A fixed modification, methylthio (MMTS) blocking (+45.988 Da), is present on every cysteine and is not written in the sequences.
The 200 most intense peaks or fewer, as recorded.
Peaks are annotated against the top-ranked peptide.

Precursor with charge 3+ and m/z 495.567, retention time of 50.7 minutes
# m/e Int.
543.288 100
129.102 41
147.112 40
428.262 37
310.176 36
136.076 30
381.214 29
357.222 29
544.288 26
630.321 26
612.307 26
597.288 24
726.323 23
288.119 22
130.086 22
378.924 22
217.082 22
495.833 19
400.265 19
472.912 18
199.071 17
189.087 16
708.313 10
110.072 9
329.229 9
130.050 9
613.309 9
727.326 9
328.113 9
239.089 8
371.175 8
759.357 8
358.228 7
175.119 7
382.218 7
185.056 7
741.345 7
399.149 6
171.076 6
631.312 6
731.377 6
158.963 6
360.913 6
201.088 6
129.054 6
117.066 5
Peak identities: 147.112 -> y1, 310.176 -> y2, 381.214 -> y3, 597.288 -> y5, 726.323 -> y6, 357.222 -> b3, 428.262 -> b4, 543.288 -> b5, 630.321 -> b6, 759.357 -> b7, 129.102 -> y1-H2O, 130.086 -> y1-NH3, 708.313 -> y6-H2O, 612.307 -> b6-H2O, 741.345 -> b7-H2O, 371.175 -> b7-H2O++, 329.229 -> a3, 400.265 -> a4, 189.087 -> internal SE-CO, 199.071 -> internal SE-H2O, 201.088 -> internal EA, 217.082 -> internal SE, 288.119 -> internal SEA, 136.076 -> Imm-Y, 358.228 -> b3 isotope, 382.218 -> y3 isotope, 544.288 -> b5 isotope, 613.309 -> b6-H2O isotope, 727.326 -> y6 isotope
Plausible peptides:
#1 RSIADSEESEAYK: very high, 99%
Modifications: none | Theoretical neutral mass: 1483.6791 Da | Matched intensity: 81% | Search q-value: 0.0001 | From protein: Replication termination factor 2 (RTF2, Q9BY42) | Residues: 267-279 | Protein's organism: Homo sapiens | Stretches of unproven order: R1-I3, S9-E10

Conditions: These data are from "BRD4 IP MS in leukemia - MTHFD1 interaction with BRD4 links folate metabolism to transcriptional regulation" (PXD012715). Origin (species): Homo sapiens. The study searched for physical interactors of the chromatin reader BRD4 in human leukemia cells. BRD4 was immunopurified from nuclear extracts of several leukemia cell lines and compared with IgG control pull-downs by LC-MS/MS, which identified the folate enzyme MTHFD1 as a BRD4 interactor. Nuclear extracts immunopurified with anti-BRD4 or IgG resin; on-bead Lys-C/glycine protease digest, reduction, alkylation, trypsin digestion; nanoLC (UltiMate 3000 RSLC) Q Exactive, data-dependent top-12 HCD. Proteins were subjected to digestion with trypsin. Instrument used: Q Exactive. Fragmentation used: HCD.